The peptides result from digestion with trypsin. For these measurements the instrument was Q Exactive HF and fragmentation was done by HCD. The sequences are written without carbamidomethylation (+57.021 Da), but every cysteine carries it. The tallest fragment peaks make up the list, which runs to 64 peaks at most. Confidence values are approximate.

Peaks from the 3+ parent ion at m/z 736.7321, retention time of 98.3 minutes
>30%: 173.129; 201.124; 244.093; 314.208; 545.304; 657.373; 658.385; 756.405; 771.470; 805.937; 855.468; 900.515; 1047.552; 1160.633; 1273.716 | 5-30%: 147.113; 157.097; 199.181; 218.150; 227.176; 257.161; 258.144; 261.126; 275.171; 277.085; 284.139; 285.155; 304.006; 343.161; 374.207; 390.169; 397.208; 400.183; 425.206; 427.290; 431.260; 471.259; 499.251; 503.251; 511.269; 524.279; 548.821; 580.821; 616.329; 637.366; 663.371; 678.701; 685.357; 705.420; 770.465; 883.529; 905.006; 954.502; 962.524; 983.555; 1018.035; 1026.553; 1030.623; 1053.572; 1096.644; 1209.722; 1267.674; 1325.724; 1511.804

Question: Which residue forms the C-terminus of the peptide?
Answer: Lysine, K.

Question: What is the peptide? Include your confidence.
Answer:
* GVQDVVVGEGTHFLIPWVQK [secure, 99%]

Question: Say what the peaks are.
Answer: 147.113 = y1; 275.171 = y2; 657.373 = y5; 770.465 = y6; 883.529 = y7; 1325.724 = y11; 663.371 = y11(2+); 1511.804 = y13; 756.405 = y13(2+); 805.937 = y14(2+); 855.468 = y15(2+); 905.006 = y16(2+); 962.524 = y17(2+); 1026.553 = y18(2+); 157.097 = b2; 285.155 = b3; 400.183 = b4; 499.251 = b5; 258.144 = y2-17; 1018.035 = y18-17(2+); 257.161 = a3; 471.259 = a5; 244.093 = internal GEG; 343.161 = internal VQD; 511.269 = internal PWVQ

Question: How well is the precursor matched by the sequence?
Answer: The computed m/z is 736.7319; the error is therefore +0.3 ppm.